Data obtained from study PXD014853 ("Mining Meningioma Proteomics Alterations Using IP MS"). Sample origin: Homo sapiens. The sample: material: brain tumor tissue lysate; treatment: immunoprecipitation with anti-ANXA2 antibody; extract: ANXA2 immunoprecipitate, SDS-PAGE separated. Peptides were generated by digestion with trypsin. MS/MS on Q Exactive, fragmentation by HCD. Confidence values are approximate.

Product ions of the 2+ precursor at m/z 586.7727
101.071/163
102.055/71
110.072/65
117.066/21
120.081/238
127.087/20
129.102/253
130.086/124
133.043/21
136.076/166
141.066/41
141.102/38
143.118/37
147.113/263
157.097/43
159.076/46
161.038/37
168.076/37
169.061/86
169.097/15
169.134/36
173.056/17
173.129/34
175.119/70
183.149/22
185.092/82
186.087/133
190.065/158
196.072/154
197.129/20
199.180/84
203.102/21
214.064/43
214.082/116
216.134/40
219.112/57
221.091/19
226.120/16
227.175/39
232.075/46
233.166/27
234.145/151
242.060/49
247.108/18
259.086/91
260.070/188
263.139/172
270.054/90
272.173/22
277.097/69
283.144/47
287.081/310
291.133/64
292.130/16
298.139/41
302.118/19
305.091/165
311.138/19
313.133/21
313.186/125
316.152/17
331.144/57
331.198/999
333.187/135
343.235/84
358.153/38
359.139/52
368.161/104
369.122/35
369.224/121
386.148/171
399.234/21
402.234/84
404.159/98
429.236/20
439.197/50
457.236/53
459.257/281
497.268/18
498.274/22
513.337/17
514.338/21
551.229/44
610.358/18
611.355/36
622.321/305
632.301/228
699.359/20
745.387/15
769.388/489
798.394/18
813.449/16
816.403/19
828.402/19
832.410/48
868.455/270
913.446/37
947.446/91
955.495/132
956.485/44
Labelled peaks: 147.113 -> y1, 234.145 -> y2, 331.198 -> y3, 402.234 -> y4, 459.257 -> y5, 622.321 -> y6, 769.388 -> y7, 868.455 -> y8, 955.495 -> y9, 305.091 -> b2, 404.159 -> b3, 551.229 -> b4, 129.102 -> y1-H2O, 130.086 -> y1-NH3, 216.134 -> y2-H2O, 313.186 -> y3-H2O, 287.081 -> b2-H2O, 386.148 -> b3-H2O, 190.065 -> a1, 277.097 -> a2, 141.102 -> int. AP-CO, 157.097 -> int. PS-CO, 169.097 -> int. AP, 185.092 -> int. PS, 221.091 -> int. YG, 226.120 -> int. GAP, 283.144 -> int. FY-CO, 292.130 -> int. YGA, 311.138 -> int. FY, 368.161 -> int. FYG, 439.197 -> int. FYGA, 120.081 -> Imm-F, 133.043 -> Imm-C(cam), 136.076 -> Imm-Y
Suggested sequence: (cam)-C(cam)SVFYGAPSK [fair, 75%]
Precursor neutral mass: 1171.531 Da